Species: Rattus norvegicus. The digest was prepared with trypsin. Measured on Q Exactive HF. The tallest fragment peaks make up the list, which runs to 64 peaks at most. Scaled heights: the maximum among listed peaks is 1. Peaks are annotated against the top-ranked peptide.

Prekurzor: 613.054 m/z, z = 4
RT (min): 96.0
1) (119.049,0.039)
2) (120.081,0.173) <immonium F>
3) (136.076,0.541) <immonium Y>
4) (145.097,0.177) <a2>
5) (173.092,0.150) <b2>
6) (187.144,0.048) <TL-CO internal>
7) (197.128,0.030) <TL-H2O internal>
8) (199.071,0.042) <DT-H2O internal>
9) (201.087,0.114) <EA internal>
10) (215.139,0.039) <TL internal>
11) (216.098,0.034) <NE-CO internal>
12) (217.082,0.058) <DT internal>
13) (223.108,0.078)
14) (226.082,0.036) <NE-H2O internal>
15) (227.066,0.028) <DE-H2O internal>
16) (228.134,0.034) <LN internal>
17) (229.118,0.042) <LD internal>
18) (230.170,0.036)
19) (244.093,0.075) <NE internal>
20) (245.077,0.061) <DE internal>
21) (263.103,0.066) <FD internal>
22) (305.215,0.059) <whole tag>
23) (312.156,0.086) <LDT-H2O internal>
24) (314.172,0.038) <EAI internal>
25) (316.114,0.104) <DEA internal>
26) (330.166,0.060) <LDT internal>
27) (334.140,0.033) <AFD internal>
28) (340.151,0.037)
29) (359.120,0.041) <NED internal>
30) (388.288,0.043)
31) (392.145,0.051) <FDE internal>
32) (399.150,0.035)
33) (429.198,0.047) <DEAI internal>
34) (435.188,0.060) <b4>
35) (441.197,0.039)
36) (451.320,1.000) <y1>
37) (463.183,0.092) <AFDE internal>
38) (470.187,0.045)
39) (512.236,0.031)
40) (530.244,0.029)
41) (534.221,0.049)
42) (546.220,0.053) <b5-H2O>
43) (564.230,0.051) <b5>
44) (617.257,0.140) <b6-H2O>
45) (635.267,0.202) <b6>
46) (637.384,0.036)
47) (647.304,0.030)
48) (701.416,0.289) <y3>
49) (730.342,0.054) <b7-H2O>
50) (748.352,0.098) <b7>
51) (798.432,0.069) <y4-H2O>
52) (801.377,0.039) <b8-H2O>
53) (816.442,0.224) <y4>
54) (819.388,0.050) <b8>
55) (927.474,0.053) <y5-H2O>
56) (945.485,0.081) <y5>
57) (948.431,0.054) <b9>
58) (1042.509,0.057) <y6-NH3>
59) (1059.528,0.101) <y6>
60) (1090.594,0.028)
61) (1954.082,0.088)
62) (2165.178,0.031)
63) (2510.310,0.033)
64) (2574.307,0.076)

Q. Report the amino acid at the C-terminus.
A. Lysine, written K.

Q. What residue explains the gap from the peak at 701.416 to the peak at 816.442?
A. A gap of 115.026 fits aspartate (D), residue mass 115.027.

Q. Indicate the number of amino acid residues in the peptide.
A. Number of residues: 19.

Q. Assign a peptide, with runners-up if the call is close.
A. TAFDEAIAELDTLNEDSYK(+304.21)
Certainty: almost certain
Next best: none found

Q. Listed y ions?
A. y1, y3, y4, y5 and y6.